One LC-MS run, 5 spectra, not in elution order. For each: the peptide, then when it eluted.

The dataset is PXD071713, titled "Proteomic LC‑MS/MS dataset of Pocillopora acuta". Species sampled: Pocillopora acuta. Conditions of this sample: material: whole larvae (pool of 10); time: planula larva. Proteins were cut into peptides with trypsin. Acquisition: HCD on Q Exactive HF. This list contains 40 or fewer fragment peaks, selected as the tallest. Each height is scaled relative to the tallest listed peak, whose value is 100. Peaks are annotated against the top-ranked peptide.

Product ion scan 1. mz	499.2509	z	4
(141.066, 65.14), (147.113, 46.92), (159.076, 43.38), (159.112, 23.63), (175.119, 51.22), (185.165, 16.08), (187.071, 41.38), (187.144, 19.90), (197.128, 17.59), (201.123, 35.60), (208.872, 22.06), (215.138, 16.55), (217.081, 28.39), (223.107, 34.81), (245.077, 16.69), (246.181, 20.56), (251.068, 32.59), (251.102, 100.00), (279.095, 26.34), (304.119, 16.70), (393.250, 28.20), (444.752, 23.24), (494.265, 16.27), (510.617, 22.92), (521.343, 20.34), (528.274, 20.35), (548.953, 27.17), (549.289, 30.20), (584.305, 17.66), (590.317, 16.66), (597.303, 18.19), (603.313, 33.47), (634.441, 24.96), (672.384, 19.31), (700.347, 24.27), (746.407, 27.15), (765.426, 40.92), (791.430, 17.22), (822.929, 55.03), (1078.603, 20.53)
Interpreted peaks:
- y1, 147.113
- a2, 159.076
- b2, 187.071
- y3²⁺, 197.128
- y2, 246.181
- y3, 393.250
- y13³⁺, 510.617
- y4, 521.343
- y14³⁺, 548.953
- y14³⁺ iso1, 549.289
- y15³⁺, 603.313
- y11²⁺, 672.384
- y13²⁺, 765.426
- y14²⁺, 822.929
- y9, 1078.603
Top hit: ADYDGEHKSEDIIKFVK
P(correct): 0.99
Recorded at 25.7 min

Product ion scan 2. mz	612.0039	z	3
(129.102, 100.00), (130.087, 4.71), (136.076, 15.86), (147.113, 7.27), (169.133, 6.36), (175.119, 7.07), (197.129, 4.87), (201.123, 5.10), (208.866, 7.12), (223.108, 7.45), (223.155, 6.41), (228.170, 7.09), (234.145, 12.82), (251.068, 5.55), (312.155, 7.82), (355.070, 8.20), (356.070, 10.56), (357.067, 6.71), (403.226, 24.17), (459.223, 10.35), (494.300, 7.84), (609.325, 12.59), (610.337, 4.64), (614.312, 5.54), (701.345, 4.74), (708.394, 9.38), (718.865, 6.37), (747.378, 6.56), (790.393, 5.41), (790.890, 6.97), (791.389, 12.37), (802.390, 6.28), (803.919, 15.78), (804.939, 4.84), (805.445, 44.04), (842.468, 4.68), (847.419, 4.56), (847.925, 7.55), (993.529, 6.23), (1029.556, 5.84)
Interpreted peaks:
- y1-H2O, 129.102
- y1-NH3, 130.087
- y1, 147.113
- b2, 228.170
- y2, 234.145
- int. PVD, 312.155
- y7²⁺, 403.226
- int. PVDF, 459.223
- y4, 494.300
- y5, 609.325
- y6, 708.394
- y13²⁺, 718.865
- y14²⁺, 747.378
- y15²⁺, 803.919
- y7, 805.445
- y9, 993.529
- b10, 1029.556
Top hit: VKLGKGEESTPVDFISK
P(correct): 0.99
Recorded at 26.8 min

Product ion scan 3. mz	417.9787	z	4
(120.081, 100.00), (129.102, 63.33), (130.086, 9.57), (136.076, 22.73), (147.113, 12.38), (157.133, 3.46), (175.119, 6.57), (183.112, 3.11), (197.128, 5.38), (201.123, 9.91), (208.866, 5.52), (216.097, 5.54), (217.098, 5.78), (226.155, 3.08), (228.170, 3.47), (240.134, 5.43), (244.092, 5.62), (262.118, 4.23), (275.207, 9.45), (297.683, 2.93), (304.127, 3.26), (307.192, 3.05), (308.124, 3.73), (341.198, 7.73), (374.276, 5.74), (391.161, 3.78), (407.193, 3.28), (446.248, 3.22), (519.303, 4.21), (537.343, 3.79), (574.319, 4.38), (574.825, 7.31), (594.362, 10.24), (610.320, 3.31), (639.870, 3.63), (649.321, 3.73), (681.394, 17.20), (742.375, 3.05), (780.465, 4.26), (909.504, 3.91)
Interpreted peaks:
- F immonium, 120.081
- y1-H2O, 129.102
- y1-NH3, 130.086
- Y immonium, 136.076
- y1, 147.113
- int. NE-CO, 216.097
- int. VK, 228.170
- int. NE, 244.092
- b2, 262.118
- y2, 275.207
- y5²⁺, 297.683
- int. SGY, 308.124
- y6²⁺, 341.198
- y3, 374.276
- b3, 391.161
- int. VSGY, 407.193
- y8-H2O²⁺, 446.248
- y9²⁺, 519.303
- y4, 537.343
- y10-H2O²⁺, 574.319
- y10-NH3²⁺, 574.825
- y5, 594.362
- y11²⁺, 639.870
- y6, 681.394
- y7, 780.465
- y8, 909.504
Top hit: FNEIQKEVSGYVKK
P(correct): 0.99
Recorded at 24.2 min

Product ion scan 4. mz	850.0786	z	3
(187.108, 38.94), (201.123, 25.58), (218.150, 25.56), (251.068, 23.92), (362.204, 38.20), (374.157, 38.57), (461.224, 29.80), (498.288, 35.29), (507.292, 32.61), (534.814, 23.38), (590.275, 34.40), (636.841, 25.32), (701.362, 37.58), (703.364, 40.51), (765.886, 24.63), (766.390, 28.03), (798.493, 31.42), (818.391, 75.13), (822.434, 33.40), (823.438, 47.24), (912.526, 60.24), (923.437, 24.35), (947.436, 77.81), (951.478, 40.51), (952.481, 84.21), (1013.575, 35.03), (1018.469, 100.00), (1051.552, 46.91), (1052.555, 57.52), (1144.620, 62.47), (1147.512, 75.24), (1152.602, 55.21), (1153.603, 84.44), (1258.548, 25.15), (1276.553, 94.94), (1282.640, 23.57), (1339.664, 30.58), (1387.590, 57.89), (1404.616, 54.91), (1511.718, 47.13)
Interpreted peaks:
- y2-NH3, 201.123
- y2, 218.150
- b9-H2O²⁺, 498.288
- b9²⁺, 507.292
- y5, 590.275
- b11²⁺, 636.841
- b12²⁺, 701.362
- y6, 703.364
- b13²⁺, 765.886
- b13²⁺ iso1, 766.390
- y7, 818.391
- b8, 912.526
- b16²⁺, 923.437
- y8, 947.436
- b9, 1013.575
- y9, 1018.469
- b10, 1144.620
- y10, 1147.512
- y11-H2O, 1258.548
- y11, 1276.553
- y12-NH3, 1387.590
- y12, 1404.616
Top hit: RKLEGTINTMQEEAEDLENEAK
P(correct): 0.99
Recorded at 31.6 min

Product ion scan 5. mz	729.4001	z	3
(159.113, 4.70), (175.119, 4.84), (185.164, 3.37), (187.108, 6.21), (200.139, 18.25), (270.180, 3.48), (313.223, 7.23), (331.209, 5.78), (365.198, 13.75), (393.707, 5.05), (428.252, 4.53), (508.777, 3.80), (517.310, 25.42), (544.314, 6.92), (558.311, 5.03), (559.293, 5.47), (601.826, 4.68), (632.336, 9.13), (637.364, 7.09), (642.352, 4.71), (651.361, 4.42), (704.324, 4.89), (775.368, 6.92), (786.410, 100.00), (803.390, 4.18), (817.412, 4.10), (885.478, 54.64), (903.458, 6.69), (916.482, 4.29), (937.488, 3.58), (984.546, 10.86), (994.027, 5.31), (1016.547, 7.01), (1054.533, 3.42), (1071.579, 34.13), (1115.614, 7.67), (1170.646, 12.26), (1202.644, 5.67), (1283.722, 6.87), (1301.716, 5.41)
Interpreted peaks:
- int. VS-CO, 159.113
- y1, 175.119
- int. VS, 187.108
- b2, 200.139
- b3, 313.223
- y3, 331.209
- y7²⁺, 365.198
- y8²⁺, 393.707
- b4, 428.252
- b9²⁺, 508.777
- y5, 517.310
- b10²⁺, 558.311
- b5, 559.293
- b11²⁺, 601.826
- y6, 632.336
- b12-H2O²⁺, 642.352
- b12²⁺, 651.361
- b7, 775.368
- y8, 786.410
- y9, 885.478
- b8, 903.458
- y18²⁺, 937.488
- y10, 984.546
- y19²⁺, 994.027
- b9, 1016.547
- y11, 1071.579
- b10, 1115.614
- y12, 1170.646
- b11, 1202.644
- y13, 1283.722
- b12, 1301.716
Top hit: AKIDMTDKLVSVVGPDSVVGR
P(correct): 0.99
Recorded at 34.3 min